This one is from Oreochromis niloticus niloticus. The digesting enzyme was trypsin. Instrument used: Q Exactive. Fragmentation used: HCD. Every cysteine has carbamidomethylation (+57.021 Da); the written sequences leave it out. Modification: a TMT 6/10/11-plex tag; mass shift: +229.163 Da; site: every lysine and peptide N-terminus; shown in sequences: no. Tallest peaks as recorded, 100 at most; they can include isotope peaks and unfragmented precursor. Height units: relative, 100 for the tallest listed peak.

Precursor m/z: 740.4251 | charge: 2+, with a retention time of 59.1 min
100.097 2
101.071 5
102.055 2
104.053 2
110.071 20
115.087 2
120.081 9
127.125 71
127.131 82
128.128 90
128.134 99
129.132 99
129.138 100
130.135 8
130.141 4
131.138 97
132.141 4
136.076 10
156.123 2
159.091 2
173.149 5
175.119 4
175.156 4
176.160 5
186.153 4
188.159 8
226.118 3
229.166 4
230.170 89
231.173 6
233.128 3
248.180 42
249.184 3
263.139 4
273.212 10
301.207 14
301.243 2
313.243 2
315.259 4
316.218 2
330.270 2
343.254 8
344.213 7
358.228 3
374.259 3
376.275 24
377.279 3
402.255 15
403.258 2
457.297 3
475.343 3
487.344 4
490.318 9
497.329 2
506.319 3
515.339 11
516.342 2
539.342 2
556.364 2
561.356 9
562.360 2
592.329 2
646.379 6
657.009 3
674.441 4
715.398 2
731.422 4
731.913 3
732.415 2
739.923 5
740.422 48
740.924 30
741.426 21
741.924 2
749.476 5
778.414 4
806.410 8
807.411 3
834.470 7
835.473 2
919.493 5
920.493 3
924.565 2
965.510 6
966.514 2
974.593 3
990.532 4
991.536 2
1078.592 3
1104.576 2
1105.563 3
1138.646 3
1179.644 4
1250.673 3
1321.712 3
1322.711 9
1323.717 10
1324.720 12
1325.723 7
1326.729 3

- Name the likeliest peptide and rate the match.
  * ATLMCLANK	firm

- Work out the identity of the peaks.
  376.275 -> y1, 490.318 -> y2, 561.356 -> y3, 674.441 -> y4, 834.470 -> y5, 965.510 -> y6, 1078.592 -> y7, 1179.644 -> y8, 301.207 -> b1, 402.255 -> b2, 515.339 -> b3, 646.379 -> b4, 806.410 -> b5, 919.493 -> b6, 990.532 -> b7, 1104.576 -> b8, 497.329 -> b3-H2O, 273.212 -> a1, 374.259 -> a2, 487.344 -> a3, 778.414 -> a5, 731.422 -> prec-H2O 2+, 731.913 -> prec-NH3 2+, 740.422 -> prec 2+, 104.053 -> imm(M), 230.170 -> intact tag, 127.125 -> tag reporter, 127.131 -> tag reporter, 128.128 -> tag reporter, 128.134 -> tag reporter, 129.132 -> tag reporter, 129.138 -> tag reporter, 130.135 -> tag reporter, 130.141 -> tag reporter, 131.138 -> tag reporter, 132.141 -> tag reporter isotope, 231.173 -> intact tag isotope, 377.279 -> y1 isotope, 403.258 -> b2 isotope, 516.342 -> b3 isotope, 562.360 -> y3 isotope, 732.415 -> prec-NH3 2+ isotope, 740.924 -> prec 2+ isotope, 741.426 -> prec 2+ 2nd isotope, 741.924 -> prec 2+ 3rd isotope, 807.411 -> b5 isotope, 835.473 -> y5 isotope, 920.493 -> b6 isotope, 966.514 -> y6 isotope, 991.536 -> b7 isotope

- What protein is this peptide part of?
  Ig-like domain-containing protein (A0A669DNW4), residues 162 to 170; number of other genes with the same peptide: 8.

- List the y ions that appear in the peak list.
  y1, y2, y3, y4, y5, y6, y7 and y8.

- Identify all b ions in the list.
  b1, b2, b3, b4, b5, b6, b7 and b8.